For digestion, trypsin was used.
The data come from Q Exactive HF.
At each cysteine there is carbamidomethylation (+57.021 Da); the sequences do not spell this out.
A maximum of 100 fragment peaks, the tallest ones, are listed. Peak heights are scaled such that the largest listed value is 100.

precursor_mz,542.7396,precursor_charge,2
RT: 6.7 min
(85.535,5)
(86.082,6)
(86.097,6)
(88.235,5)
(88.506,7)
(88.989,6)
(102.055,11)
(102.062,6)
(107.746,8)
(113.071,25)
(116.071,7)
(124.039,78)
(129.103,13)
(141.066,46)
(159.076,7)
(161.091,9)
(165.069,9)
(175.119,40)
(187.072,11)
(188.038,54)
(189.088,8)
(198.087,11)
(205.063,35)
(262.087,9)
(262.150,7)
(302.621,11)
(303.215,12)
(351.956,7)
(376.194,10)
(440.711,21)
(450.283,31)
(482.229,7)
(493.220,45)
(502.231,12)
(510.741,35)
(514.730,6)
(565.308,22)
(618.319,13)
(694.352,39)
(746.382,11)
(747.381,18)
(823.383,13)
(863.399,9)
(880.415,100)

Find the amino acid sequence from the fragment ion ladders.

The precursor at m/z 542.7396, charge 2+, has a neutral mass of 1083.465 Da.

y ions read from the C-terminal end; the starting point is water plus a proton (19.018):
y1 175.119: +156.101 = R
y2 303.215: +128.096 = K
y3 450.283: +147.068 = F
y4 565.308: +115.025 = D
y5 694.352: +129.044 = E
y6 823.383: +129.031 = E
y7 880.415: +57.032 = G
Beyond the last y ion, up to the whole peptide (MH+): 204.06 = perhaps G + M(+15.99) (order unknown)

We read the b series from the N-terminus, starting from a proton (1.007):
b2 205.063: +204.056 = perhaps G + M(+15.99) (order unknown)
b3 262.087: +57.024 = G

So far the sequence reads {204.056}GEEDFKR, with masses in place of the unread parts.

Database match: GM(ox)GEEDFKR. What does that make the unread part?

204.056 Da is GM(ox), whose residues add up to 204.057.
Its calculated mass is 1083.466 Da, and the precursor gives 1083.465.

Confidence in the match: very strong, 99%
Ions assigned: 102.06 (imm(E)), 141.07 (b2-CH4SO), 175.12 (y1), 198.09 (b3-CH4SO), 205.06 (b2), 262.09 (b3), 303.22 (y2), 440.71 (y7 2+), 450.28 (y3), 510.74 (p-CH4SO 2+), 565.31 (y4), 694.35 (y5), 823.38 (y6), 863.40 (y7-NH3), 880.42 (y7)